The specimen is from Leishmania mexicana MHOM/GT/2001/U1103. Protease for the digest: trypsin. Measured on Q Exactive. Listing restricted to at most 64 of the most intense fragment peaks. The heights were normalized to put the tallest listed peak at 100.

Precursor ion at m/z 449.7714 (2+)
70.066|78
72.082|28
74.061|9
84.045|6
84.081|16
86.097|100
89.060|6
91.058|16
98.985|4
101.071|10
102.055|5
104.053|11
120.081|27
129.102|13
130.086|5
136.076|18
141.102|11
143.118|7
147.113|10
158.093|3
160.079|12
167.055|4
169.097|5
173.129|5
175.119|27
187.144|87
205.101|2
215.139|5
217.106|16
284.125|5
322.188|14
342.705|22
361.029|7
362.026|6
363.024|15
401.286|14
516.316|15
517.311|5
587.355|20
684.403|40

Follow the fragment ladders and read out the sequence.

Neutral mass 897.528 Da (precursor m/z 449.7714, 2+).

From a start of water plus a proton (19.018), the y ions read from the C-terminal end:
y1 175.119: +156.101 = R
y3 401.286: +226.167 = a gap consistent with L/I + L/I
y4 516.316: +115.030 = D
y5 587.355: +71.039 = A
y6 684.403: +97.048 = P
End of the y ladder to MH+: 214.13 = maybe L/I + T; order not shown

Result: [gap 214.13]PAD[gap 226.167]R, incomplete where a mass is shown.

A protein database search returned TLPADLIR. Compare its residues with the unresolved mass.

214.13 Da is TL, whose residues add up to 214.132.
226.167 Da is LI, whose residues add up to 226.168.
Its calculated mass is 897.528 Da, and the precursor gives 897.528.

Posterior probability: 0.99
Annotation: immonium P (70.066) | a1 (74.061) | immonium L/I (86.097) | int. PA-CO (141.102) | y1-NH3 (158.093) | int. PA (169.097) | y1 (175.119) | a2 (187.144) | b2 (215.139) | int. PAD (284.125) | y6(2+) (342.705) | y3 (401.286) | y4 (516.316) | y5 (587.355) | y6 (684.403)